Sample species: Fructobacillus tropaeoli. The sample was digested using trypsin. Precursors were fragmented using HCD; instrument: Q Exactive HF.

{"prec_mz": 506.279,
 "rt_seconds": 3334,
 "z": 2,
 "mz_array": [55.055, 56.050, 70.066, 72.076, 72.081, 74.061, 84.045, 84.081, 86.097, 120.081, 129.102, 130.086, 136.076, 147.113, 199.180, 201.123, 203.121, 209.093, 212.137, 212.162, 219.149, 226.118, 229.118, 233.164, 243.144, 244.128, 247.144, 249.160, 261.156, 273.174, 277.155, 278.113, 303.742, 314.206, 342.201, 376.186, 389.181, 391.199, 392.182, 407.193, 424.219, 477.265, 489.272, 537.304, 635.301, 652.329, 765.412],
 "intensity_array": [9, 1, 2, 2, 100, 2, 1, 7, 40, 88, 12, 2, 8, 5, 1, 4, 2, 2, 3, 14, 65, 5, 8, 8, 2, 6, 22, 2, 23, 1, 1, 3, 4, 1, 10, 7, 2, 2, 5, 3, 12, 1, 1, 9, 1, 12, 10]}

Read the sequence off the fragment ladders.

Precursor neutral mass is 1010.543 Da (m/z 506.279, charge state 2+).

y series (read from the C-terminus; start 19.018, water plus a proton):
y1 147.113: +128.095 = K
y2 261.156: +114.043 = N
y3 424.219: +163.063 = Y
y4 537.304: +113.085 = L/I
y5 652.329: +115.025 = D
y6 765.412: +113.083 = L/I
Going from the last y ion to the whole peptide (MH+): 246.14 = a gap consistent with F + V

Reading, N- to C-terminus: [gap 246.14]LDLYNK (unresolved stretches are given as masses). Mass does not tell L from I, so L stands for either.

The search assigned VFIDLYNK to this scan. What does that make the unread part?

The gap of 246.14 is VF, calculated 246.137.
Its calculated mass is 1010.544 Da, and the precursor gives 1010.543.

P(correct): 0.99
Annotated peaks: immonium V at 72.08, immonium K-NH3 at 84.08, immonium L/I at 86.10, immonium F at 120.08, y1-H2O at 129.10, y1-NH3 at 130.09, immonium Y at 136.08, y1 at 147.11, internal ID-CO at 201.12, a2 at 219.15, internal ID at 229.12, y2-H2O at 243.14, y2-NH3 at 244.13, b2 at 247.14, internal LY-CO at 249.16, y2 at 261.16, internal LY at 277.16, internal YN at 278.11, internal IDL at 342.20, internal FID at 376.19, internal LYN at 391.20, internal DLY at 392.18, y3-NH3 at 407.19, y3 at 424.22, internal FIDL at 489.27, y4 at 537.30, y5-NH3 at 635.30, y5 at 652.33, y6 at 765.41